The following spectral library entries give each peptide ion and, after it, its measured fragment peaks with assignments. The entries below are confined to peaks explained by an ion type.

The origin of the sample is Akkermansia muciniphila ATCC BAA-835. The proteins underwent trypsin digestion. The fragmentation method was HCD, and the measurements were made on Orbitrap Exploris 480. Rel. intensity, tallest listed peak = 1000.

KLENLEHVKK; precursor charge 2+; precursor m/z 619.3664
1109.631: 425 y9
1091.620: 108 b9
996.547: 530 y8
978.535: 80 y8-H2O
963.526: 519 b8
946.504: 70 b8-NH3
935.534: 98 a8
867.506: 196 y7
864.458: 254 b7
847.431: 58 b7-NH3
753.460: 77 y6
727.398: 116 b6
710.375: 44 b6-NH3
640.378: 111 y5
610.855: 395 parent-NH3++
610.356: 225 parent-H2O++
598.357: 48 b5
581.327: 34 b5-NH3
555.319: 208 y9++
546.314: 283 b9++
537.803: 42 b9-NH3++
511.335: 135 y4
498.776: 42 y8++
489.774: 26 y8-H2O++
482.268: 66 b8++
432.732: 206 b7++
424.218: 39 b7-NH3++
374.275: 86 y3
371.228: 68 b3
366.177: 28 int. EHV
365.230: 31 int. HVK
353.220: 36 b3-H2O
275.208: 307 y2
257.197: 66 y2-H2O
242.186: 75 b2
237.134: 30 int. HV
228.170: 51 int. VK
225.159: 29 b2-NH3
224.175: 33 b2-H2O
147.113: 182 y1
130.086: 72 y1-NH3
129.102: 1000 y1-H2O
110.071: 74 immonium H
101.107: 83 a1
Reliability: secure, 99%

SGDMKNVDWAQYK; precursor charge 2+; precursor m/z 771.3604
1151.580: 116 y9
1023.484: 307 y8
909.461: 133 y7
847.373: 88 b8
810.379: 153 y6
762.847: 173 parent-NH3++
695.354: 186 y5
641.814: 110 y10++
576.293: 82 y9++
509.271: 85 y4
310.176: 152 y2
260.087: 253 b3
147.113: 139 y1
136.076: 380 immonium Y
129.102: 1000 y1-H2O
101.071: 95 immonium Q
Reliability: secure, 99%

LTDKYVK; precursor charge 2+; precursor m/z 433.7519
753.414: 801 y6
652.366: 452 y5
621.323: 86 b5
537.339: 159 y4
508.239: 173 int. TDKY
506.264: 78 int. DKYV
458.260: 43 b4
409.245: 166 y3
407.192: 68 int. DKY
377.211: 212 y6++
345.177: 83 int. TDK
246.181: 78 y2
215.140: 110 b2
187.144: 220 a2
147.113: 260 y1
136.075: 44 immonium Y
130.087: 175 y1-NH3
129.102: 1000 y1-H2O
101.107: 53 immonium K
Reliability: secure, 99%